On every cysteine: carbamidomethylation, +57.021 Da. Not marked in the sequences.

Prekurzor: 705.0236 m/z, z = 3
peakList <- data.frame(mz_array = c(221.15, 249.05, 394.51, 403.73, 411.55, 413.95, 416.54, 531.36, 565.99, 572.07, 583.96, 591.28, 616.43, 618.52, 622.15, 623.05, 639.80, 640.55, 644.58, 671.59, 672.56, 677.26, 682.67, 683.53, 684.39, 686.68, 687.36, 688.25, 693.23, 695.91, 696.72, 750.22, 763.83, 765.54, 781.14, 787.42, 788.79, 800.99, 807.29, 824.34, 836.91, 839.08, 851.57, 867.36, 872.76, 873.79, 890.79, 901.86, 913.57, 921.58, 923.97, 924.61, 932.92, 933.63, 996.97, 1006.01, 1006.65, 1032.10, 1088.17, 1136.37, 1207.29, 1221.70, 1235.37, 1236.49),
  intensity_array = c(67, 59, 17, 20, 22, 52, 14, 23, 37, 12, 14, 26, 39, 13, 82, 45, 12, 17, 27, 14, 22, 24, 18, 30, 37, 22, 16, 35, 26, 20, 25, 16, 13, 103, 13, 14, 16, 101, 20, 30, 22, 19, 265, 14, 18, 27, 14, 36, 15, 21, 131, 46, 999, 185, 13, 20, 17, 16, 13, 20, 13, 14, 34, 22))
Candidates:
  TFYTANAGLAELRQEICR: high
Elemental formula: C91H145N27O29S; Mass error: +3.2 ppm; Bond coverage: 5 of 17; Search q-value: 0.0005; Observed mass: 2112.049 Da; Residues the ladder does not order: T1-F2, N6-G8, L9-R18
Fragment matches:
  932.92 y16 2+
  851.57 y15 2+
  923.97 y16-H2O 2+
  765.54 y13 2+
  800.99 y14 2+
  221.15 a2
  249.05 b2
  688.25 y5-NH3
  644.58 y10 2+

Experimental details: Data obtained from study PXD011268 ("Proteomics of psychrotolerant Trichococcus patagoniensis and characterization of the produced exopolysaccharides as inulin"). Sample: Trichococcus patagoniensis. Sample details: strain: DSM 18806T; material: cells; treatment: growth at 30 °C; extract: French press lysate, in-gel tryptic digest; fraction: gel slice b. Digestion was done with trypsin. Instrument = LTQ Orbitrap; fragmentation = CID. Fragments were measured at unit resolution, so match them within 0.5 m/z.